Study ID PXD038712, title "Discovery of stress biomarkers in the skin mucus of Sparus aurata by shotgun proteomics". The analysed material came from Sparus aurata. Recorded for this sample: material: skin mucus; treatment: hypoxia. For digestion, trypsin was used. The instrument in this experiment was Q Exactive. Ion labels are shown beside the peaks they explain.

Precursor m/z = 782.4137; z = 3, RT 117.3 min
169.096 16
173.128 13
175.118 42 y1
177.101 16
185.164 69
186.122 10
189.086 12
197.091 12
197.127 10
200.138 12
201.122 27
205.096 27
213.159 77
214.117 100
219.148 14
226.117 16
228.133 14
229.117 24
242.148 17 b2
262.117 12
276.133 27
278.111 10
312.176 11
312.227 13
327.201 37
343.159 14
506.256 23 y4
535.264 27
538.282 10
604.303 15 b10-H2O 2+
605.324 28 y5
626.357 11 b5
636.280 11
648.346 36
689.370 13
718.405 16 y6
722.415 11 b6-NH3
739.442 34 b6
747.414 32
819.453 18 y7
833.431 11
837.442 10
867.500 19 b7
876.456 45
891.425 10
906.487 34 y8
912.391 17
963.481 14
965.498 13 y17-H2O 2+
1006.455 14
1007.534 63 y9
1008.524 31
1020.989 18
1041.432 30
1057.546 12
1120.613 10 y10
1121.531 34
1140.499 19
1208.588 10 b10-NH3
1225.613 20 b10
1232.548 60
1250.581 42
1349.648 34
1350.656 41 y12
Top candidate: QLRDLIQQDDITSTLVTTER
Probability correct: 99%
PTMs: none
Elemental formula: C98H169N29O37
Precursor mass error: -1.8 ppm
Bond coverage: 13 of 19
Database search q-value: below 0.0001
Protein match: Tyrosine-protein phosphatase non-receptor type 23 (PTPN23, A0A671VJB7)
Protein's organism: Sparus aurata
Neutral mass: 2344.219 Da
Likely co-fragmented peptide: VNIVFNYDM(ox)PEDSDTYLHR [z=3] - b2 214.117, y2 312.176, b3 327.201, y5 689.370, y7 891.425, y8 1006.455, y10 1232.548